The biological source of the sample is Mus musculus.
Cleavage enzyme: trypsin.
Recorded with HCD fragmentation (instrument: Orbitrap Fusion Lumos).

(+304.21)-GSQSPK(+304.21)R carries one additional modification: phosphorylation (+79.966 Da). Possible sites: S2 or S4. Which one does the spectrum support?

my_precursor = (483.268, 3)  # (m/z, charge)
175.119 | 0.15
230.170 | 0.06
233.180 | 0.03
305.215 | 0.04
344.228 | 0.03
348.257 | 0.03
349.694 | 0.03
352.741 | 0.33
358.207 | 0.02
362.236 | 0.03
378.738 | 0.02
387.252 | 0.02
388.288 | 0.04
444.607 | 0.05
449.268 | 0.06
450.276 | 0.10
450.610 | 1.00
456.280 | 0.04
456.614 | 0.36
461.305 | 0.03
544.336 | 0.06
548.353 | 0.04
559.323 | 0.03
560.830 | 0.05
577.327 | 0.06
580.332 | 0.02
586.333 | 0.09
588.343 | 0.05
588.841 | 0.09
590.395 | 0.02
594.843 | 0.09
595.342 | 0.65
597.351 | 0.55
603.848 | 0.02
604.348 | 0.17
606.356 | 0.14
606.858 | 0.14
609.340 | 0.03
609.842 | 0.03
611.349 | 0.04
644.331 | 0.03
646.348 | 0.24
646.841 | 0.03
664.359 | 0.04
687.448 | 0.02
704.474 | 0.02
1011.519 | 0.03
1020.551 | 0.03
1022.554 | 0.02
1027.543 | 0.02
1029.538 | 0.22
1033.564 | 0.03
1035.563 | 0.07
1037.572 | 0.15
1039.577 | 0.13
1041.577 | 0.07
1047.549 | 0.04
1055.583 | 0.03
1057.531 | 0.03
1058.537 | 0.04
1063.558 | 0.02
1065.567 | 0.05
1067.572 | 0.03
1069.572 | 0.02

site: S4 | peptide: (+304.21)-GSQS(+79.97)PK(+304.21)R. S4 fits b2 at 449.268 and b3 at 577.327; the alternative, S2, fails to.

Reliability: near certain
Identified fragments: 175.12 -> y1, 704.47 -> y3, 352.74 -> y3++, 362.24 -> b1, 449.27 -> b2, 577.33 -> b3, 590.40 -> y2-NH3, 687.45 -> y3-NH3, 344.23 -> y3-NH3++, 387.25 -> y4-H3PO4++, 646.35 -> b4-H3PO4, 450.61 -> p-H3PO4+++, 305.22 -> whole tag